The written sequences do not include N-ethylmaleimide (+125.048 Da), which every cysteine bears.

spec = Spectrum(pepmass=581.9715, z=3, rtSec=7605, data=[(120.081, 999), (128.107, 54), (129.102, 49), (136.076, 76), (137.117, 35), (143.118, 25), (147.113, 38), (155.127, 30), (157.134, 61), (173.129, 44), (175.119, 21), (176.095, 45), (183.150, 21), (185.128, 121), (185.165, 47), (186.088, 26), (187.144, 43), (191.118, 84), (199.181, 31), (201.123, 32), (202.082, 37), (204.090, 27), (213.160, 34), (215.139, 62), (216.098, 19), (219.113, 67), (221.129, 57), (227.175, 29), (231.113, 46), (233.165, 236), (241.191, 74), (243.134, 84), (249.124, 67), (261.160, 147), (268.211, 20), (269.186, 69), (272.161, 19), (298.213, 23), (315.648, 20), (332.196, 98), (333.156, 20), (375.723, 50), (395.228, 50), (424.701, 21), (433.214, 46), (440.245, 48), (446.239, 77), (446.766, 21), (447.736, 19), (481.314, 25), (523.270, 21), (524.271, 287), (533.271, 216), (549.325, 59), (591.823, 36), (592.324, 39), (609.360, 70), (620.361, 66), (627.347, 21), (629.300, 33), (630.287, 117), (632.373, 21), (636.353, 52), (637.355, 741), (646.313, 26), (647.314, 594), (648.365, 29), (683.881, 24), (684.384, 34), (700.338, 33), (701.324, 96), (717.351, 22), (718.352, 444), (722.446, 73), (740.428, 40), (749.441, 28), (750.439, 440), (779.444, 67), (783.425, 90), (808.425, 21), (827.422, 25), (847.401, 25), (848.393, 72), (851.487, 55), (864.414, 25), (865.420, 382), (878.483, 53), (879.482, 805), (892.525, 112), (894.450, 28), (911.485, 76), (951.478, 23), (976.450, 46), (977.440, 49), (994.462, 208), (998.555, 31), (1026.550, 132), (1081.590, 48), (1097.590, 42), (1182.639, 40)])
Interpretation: R[Label:13C(6)15N(4)]LDEILEFANSNFR[Label:13C(6)15N(4)]
Chance of being right: 99%
Theoretical neutral mass: 1742.8855 Da | Explained intensity: 72% | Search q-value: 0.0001
Annotation:
mz,ion
185.128,y1
332.196,y2
446.239,y3
533.271,y4
647.314,y5
718.352,y6
865.420,y7
433.214,y7^2
994.462,y8
395.228,b3
524.271,b4
637.355,b5
750.439,b6
375.723,b6^2
879.482,b7
440.245,b7^2
1026.550,b8
1097.590,b9
629.300,y5-H2O
630.287,y5-NH3
315.648,y5-NH3^2
700.338,y6-H2O
701.324,y6-NH3
848.393,y7-NH3
424.701,y7-NH3^2
976.450,y8-H2O
977.440,y8-NH3
609.360,a5
722.446,a6
851.487,a7
998.555,a8
186.088,int AN
191.118,int FA-CO
199.181,int IL-CO
202.082,int NS
215.139,int EI-CO
219.113,int FA
227.175,int IL
243.134,int EI
333.156,int FAN
120.081,Imm-F

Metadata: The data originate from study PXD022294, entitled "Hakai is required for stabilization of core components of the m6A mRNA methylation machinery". Organism of origin: Drosophila melanogaster. Experimental condition: strain: S2R+; material: cells; silac mix: Hakai knockdown (heavy) vs lacZ control knockdown (light), forward. Digested with trypsin. Fragmentation: HCD; instrument: Q Exactive Plus.